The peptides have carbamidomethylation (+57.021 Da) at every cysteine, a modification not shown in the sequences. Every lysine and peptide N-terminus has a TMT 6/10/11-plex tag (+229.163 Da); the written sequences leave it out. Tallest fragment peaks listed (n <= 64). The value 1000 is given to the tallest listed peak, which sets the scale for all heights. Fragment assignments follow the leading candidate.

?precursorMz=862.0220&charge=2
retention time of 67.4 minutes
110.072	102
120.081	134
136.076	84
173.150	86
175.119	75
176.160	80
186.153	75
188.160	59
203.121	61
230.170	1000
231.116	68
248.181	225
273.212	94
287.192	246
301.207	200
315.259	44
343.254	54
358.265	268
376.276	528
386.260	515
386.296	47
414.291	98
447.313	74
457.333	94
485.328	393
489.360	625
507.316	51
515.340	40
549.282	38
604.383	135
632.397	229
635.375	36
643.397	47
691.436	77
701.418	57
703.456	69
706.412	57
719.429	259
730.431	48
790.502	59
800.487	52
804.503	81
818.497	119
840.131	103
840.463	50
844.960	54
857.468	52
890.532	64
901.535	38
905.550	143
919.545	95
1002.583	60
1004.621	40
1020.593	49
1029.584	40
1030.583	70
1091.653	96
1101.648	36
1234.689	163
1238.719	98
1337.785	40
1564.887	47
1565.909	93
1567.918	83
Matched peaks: 376.276 y1 | 489.360 y2 | 604.383 y3 | 703.456 y4 | 804.503 y5 | 905.550 y6 | 1004.621 y7 | 1091.653 y8 | 1238.719 y9 | 1337.785 y10 | 287.192 b1 | 386.260 b2 | 485.328 b3 | 632.397 b4 | 719.429 b5 | 818.497 b6 | 919.545 b7 | 1020.593 b8 | 1234.689 b10 | 701.418 b5-H2O | 800.487 b6-H2O | 901.535 b7-H2O | 1002.583 b8-H2O | 1101.648 b9-H2O | 358.265 a2 | 457.333 a3 | 691.436 a5 | 790.502 a6 | 120.081 imm F | 230.170 cleaved tag
Candidates:
  GVVFSVTTVDLK (prob. 99%)
Mods: only the fixed ones
Chemical formula: C74[13C]8H137N15[15N]2O22
Theoretical neutral mass: 1722.0333 Da
Protein: Chloride intracellular channel protein 4 (Clic4, Q9QYB1)
Position in protein: 49-60
Stretches of unproven order: none

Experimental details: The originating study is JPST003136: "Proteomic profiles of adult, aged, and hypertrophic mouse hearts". Sample origin: Mus musculus. Experimental condition: strain: C57BL/6J; material: heart left ventricle. Digest: trypsin. Acquired on Q Exactive with HCD.